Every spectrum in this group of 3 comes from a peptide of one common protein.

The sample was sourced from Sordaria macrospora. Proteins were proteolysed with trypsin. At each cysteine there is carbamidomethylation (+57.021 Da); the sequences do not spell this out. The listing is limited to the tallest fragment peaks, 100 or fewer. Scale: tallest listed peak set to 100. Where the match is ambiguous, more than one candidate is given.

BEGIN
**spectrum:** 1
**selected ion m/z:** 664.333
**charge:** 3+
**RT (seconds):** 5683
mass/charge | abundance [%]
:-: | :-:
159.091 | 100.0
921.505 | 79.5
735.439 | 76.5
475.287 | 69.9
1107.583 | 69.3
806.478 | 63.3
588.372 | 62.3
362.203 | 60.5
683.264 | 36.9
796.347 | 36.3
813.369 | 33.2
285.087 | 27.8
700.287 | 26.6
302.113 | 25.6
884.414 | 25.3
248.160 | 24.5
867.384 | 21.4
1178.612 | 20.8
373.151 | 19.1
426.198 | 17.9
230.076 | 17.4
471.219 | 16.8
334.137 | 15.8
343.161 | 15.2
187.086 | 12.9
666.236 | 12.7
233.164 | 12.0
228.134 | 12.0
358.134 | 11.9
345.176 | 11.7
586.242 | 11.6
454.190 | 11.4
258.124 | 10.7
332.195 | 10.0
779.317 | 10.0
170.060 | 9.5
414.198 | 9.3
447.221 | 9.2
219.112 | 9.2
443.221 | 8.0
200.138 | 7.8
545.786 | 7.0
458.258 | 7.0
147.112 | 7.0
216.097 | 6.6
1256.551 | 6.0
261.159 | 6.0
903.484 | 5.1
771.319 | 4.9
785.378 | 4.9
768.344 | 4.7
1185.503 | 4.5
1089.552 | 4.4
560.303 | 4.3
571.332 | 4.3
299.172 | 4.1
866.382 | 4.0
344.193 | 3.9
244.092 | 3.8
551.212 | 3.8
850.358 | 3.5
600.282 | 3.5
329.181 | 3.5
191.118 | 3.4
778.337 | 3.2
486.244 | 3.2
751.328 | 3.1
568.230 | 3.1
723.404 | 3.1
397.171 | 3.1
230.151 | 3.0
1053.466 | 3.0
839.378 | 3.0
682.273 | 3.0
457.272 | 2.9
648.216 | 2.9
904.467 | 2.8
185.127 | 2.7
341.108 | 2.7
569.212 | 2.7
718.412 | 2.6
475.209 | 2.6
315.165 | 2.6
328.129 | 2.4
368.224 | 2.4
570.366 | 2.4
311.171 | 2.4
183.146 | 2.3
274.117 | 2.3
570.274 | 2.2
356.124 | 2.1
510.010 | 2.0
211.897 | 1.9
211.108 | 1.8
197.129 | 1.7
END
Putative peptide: AGDNIDNIAWDAFLLNTK, near certain
Ions assigned: 147.11 y1+, 159.09 immonium W, 185.13 IA internal, 191.12 AF-CO internal, 200.14 NI-CO internal, 216.10 a3+, 219.11 AF internal, 228.13 NI internal, 230.08 DN internal, 230.15 y2-H2O+, 233.16 FL-CO internal, 244.09 b3+, 248.16 y2+, 258.12 AW internal, 261.16 FL internal, 274.12 WD-CO internal, 299.17 NIA internal, 302.11 WD internal, 311.17 LNT-H2O internal, 329.18 LNT internal, 332.20 AFL internal, 334.14 DAF internal, 341.11 b4-NH3+, 343.16 DNI internal, 344.19 y3-H2O+, 345.18 y3-NH3+, 358.13 b4+, 362.20 y3+, 368.22 y6++, 373.15 AWD internal, 414.20 DNIA internal, 443.22 a5+, 447.22 DAFL internal, 454.19 b5-NH3+, 457.27 y4-H2O+, 458.26 y4-NH3+, 471.22 b5+, 475.29 y4+, 545.79 y9-NH3++, 568.23 b6-H2O+, 569.21 b6-NH3+, 570.37 y5-H2O+, 586.24 b6+, 588.37 y5+, 682.27 b7-H2O+, 683.26 b7-NH3+, 700.29 b7+, 718.41 y6-NH3+, 735.44 y6+, 785.38 a8+, 796.35 b8-NH3+, 806.48 y7+, 813.37 b8+, 867.38 b9-NH3+, 884.41 b9+, 903.48 y8-H2O+, 904.47 y8-NH3+, 921.51 y8+, 1053.47 b10-NH3+, 1107.58 y9+, 1178.61 y10+, 1185.50 b11+, 1256.55 b12+

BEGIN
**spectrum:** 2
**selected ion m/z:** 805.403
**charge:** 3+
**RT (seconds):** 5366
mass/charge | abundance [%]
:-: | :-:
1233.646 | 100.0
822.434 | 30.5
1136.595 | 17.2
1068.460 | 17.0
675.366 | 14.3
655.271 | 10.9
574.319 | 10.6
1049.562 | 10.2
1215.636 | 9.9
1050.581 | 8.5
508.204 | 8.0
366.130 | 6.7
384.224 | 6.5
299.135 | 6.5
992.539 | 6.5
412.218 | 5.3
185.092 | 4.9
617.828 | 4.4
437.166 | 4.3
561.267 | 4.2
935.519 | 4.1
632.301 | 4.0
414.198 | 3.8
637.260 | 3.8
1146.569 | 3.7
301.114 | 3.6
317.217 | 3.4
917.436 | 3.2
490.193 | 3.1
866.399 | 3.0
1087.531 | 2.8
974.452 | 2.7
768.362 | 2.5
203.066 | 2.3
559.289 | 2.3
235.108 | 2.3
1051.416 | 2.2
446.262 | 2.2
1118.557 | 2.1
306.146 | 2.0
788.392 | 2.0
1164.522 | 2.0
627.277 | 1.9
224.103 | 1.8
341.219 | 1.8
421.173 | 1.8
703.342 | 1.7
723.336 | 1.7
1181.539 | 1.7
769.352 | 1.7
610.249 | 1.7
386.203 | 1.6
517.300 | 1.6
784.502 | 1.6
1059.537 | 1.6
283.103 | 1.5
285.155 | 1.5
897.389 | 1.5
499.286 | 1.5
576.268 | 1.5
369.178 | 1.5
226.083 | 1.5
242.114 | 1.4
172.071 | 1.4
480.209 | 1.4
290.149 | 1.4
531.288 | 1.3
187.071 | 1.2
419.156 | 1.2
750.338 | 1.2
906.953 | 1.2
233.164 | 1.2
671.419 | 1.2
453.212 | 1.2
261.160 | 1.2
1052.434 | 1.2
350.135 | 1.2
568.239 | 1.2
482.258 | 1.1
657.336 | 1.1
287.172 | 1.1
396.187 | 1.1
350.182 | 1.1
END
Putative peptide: SDYAAFIENGIPSGGIFTGAEGIK, near certain
Ions assigned: 172.07 NG internal, 185.09 PS internal, 187.07 EG internal, 203.07 b2+, 224.10 PSG-H2O internal, 233.16 FI-CO internal, 235.11 YA internal, 242.11 PSG internal, 261.16 FI internal, 283.10 ENG-H2O internal, 285.16 NGI internal, 290.15 AAF internal, 299.14 PSGG internal, 301.11 ENG internal, 306.15 YAA internal, 317.22 y3+, 350.14 DYA internal, 366.13 b3+, 412.22 PSGGI internal, 414.20 IENG internal, 419.16 b4-H2O+, 421.17 DYAA internal, 437.17 b4+, 446.26 y4+, 453.21 YAAF internal, 480.21 a5+, 490.19 b5-H2O+, 499.29 y5-H2O+, 508.20 b5+, 517.30 y5+, 559.29 PSGGIF internal, 574.32 y6+, 627.28 a6+, 637.26 b6-H2O+, 655.27 b6+, 675.37 y7+, 750.34 b7-H2O+, 768.36 b7+, 822.43 y8+, 935.52 y9+, 992.54 y10+, 1049.56 y11+, 1068.46 b10+, 1136.60 y12+, 1164.52 b11-NH3+, 1181.54 b11+, 1215.64 y13-H2O+, 1233.65 y13+

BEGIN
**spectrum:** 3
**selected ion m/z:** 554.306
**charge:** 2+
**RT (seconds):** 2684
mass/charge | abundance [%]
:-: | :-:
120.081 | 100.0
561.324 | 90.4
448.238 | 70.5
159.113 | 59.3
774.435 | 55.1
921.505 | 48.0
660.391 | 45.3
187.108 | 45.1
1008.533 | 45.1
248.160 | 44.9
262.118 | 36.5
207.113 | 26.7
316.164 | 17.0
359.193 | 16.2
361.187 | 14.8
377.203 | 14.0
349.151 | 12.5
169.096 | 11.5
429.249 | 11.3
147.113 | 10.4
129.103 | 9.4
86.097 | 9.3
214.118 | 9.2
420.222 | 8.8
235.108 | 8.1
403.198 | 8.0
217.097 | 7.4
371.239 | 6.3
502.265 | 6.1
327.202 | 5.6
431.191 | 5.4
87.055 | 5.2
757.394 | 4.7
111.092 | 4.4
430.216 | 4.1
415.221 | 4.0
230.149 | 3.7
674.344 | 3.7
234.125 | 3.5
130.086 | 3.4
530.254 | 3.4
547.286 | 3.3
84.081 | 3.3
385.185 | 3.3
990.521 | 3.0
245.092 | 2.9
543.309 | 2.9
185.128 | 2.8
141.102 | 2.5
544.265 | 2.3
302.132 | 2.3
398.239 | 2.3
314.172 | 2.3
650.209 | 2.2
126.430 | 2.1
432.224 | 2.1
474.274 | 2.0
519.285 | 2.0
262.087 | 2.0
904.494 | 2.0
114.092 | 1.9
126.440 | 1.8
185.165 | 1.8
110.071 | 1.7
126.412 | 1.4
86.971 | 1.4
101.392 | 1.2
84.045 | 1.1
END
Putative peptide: VSFNVIAETK, near certain
Ions assigned: 84.05 immonium E-H2O, 84.08 immonium K-NH3, 86.10 immonium L/I, 87.06 immonium N, 120.08 immonium F, 129.10 y1-H2O+, 130.09 y1-NH3+, 147.11 y1+, 159.11 a2+, 169.10 b2-H2O+, 185.13 IA internal, 187.11 b2+, 207.11 SF-CO internal, 214.12 NV internal, 217.10 SF-H2O internal, 230.15 y2-H2O+, 234.13 FN-CO internal, 235.11 SF internal, 248.16 y2+, 262.12 FN internal, 302.13 AET internal, 314.17 IAE internal, 316.16 b3-H2O+, 327.20 NVI internal, 349.15 SFN internal, 359.19 y3-H2O+, 361.19 FNV internal, 377.20 y3+, 398.24 NVIA internal, 415.22 IAET internal, 431.19 b4-NH3+, 448.24 y4+, 474.27 FNVI internal, 543.31 y5-H2O+, 547.29 b5+, 561.32 y5+, 660.39 y6+, 774.44 y7+, 921.51 y8+, 990.52 y9-H2O+, 1008.53 y9+

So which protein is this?
Peptide hydrolase (SMACR_01180, A0A8S8ZSW9).

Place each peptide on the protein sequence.
VSFNVIAETK (235-244), SDYAAFIENGIPSGGIFTGAEGIK (386-409), AGDNIDNIAWDAFLLNTK (432-449).

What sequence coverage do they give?
Together they cover 52 out of 508 residues (10%).